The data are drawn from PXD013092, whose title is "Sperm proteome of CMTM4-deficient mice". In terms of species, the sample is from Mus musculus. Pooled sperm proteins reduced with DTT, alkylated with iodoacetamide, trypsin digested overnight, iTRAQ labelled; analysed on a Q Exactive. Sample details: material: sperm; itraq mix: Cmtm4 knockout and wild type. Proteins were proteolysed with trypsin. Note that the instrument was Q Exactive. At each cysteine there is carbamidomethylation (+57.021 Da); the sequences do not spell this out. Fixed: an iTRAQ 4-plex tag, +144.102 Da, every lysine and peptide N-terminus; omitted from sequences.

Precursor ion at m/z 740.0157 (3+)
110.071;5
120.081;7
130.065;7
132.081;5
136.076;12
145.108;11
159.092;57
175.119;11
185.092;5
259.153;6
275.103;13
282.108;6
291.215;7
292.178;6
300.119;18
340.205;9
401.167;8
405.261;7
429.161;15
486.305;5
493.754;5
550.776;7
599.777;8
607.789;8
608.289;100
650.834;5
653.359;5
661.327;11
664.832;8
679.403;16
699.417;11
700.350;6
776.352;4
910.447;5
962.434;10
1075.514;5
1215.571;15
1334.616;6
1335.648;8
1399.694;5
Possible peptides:
#1 KFDFCNDIAVPSDEWS (0.90)
Share of listed intensity explained: 64%
Bonds covered: 6 of 15
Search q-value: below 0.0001
From protein: Prostate and testis expressed 7 (Pate7, E9Q4V7)
Species: Mus musculus
Measured neutral mass: 2217.025 Da
Residues the ladder does not order: K1-D3, F4-C5, V10-S16
Labelled peaks: 679.403 -> b3, 340.205 -> b3 2+, 493.754 -> b5 2+, 550.776 -> b6 2+, 1215.571 -> b7, 608.289 -> b7 2+, 664.832 -> b8 2+, 1399.694 -> b9, 700.350 -> b9 2+, 599.777 -> b7-NH3 2+, 185.092 -> PS internal, 282.108 -> PSD-H2O internal, 300.119 -> PSD internal, 429.161 -> PSDE internal, 120.081 -> imm. F, 159.092 -> imm. W, 145.108 -> intact tag